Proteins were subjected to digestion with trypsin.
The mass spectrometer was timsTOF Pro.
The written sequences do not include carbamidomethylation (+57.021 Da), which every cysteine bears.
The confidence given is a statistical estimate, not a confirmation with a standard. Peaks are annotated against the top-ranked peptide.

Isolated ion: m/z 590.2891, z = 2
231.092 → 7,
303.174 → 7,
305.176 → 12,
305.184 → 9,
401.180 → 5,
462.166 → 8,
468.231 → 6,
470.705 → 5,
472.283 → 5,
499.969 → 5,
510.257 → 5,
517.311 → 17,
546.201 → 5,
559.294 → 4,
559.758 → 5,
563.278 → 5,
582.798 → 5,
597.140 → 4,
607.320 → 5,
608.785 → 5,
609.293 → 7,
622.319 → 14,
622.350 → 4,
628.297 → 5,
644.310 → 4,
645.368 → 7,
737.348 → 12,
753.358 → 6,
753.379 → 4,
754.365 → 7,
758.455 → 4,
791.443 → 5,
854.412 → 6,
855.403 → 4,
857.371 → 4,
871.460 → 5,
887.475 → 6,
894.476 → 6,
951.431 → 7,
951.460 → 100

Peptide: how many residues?
11 residues long.

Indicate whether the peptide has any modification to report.
Modified: yes (oxidation on M8).

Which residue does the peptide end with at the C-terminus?
Residue: lysine (K).

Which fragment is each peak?
305.184: y3 | 622.319: y6 | 753.358: y7 | 854.412: y8 | 951.460: y9

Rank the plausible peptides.
LDPTMAVM[+15.9949]TGK, high

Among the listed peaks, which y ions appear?
y3, y6, y7, y8 and y9.